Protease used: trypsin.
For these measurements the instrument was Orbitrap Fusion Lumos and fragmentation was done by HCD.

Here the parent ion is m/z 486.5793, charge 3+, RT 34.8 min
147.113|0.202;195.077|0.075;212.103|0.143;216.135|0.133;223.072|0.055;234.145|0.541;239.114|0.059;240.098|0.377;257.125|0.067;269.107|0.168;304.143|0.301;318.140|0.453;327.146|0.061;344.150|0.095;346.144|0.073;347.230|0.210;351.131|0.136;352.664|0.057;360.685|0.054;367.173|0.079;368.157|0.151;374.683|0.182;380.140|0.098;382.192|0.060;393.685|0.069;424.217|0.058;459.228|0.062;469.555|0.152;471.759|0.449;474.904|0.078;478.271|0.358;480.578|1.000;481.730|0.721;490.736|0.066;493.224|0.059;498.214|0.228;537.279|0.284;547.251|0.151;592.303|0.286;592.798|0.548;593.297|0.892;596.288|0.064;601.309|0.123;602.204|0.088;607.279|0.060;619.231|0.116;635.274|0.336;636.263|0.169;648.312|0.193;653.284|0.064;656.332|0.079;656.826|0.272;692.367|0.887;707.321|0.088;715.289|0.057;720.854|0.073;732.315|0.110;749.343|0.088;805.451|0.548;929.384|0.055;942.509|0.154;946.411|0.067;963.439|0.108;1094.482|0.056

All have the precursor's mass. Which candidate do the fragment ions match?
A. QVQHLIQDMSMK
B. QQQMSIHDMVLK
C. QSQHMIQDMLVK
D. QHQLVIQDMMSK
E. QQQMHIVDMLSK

Selected: E, QQQMHIVDMLSK. Number of matched b and y ions: 1 for A, 6 for B, 2 for C, 2 for D and 15 for E.

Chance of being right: 0.99
Fragment ions: 147.113 y1; 216.135 y2-H2O; 234.145 y2; 239.114 b2-H2O; 240.098 b2-NH3; 257.125 b2; 269.107 int MH; 318.140 b5-H2O^2+; 327.146 b5^2+; 346.144 int VDM; 347.230 y3; 367.173 b3-H2O; 368.157 b3-NH3; 374.683 b6-H2O^2+; 382.192 int MHI; 424.217 b7-H2O^2+; 459.228 int IVDM; 471.759 y8^2+; 478.271 y4; 480.578 parent-H2O^3+; 481.730 b8-H2O^2+; 490.736 b8^2+; 498.214 b4-H2O; 537.279 y9^2+; 547.251 b9-H2O^2+; 592.303 y10-H2O^2+; 592.798 y10-NH3^2+; 593.297 y5; 601.309 y10^2+; 635.274 b5-H2O; 636.263 b5-NH3; 653.284 b5; 656.332 y11-H2O^2+; 656.826 y11-NH3^2+; 692.367 y6; 749.343 b6-NH3; 805.451 y7; 942.509 y8; 963.439 b8-NH3; 1094.482 b9-NH3